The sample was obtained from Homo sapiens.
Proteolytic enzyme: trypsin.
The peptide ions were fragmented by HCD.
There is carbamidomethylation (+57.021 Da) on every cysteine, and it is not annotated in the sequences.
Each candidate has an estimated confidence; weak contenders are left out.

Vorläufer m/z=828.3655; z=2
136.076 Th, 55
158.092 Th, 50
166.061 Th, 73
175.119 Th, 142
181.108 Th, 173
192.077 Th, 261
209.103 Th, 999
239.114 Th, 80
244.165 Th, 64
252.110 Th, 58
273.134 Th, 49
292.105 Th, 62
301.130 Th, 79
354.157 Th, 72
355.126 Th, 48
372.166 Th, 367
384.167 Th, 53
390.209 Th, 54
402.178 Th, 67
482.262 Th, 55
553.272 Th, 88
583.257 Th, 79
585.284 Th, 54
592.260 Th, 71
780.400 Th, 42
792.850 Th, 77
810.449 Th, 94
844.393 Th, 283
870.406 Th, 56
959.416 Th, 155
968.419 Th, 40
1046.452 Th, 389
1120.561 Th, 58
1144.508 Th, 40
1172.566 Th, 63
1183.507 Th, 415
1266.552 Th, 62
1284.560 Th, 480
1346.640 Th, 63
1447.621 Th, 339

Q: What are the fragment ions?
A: 136.076 -> immonium Y | 158.092 -> y1-NH3 | 175.119 -> y1 | 181.108 -> a2 | 209.103 -> b2 | 239.114 -> internal TH | 273.134 -> internal HY-CO | 301.130 -> internal HY | 354.157 -> b3-H2O | 372.166 -> b3 | 384.167 -> internal HYT-H2O | 390.209 -> y3 | 402.178 -> internal HYT | 553.272 -> y4 | 583.257 -> y9-H2O++ | 592.260 -> y9++ | 792.850 -> y12++ | 844.393 -> y6 | 959.416 -> y7 | 1046.452 -> y8 | 1183.507 -> y9 | 1266.552 -> y10-H2O | 1284.560 -> y10 | 1447.621 -> y11

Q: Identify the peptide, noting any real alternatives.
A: AHYTHSDYQYSQR
Match confidence: 99%
Other contenders: none in contention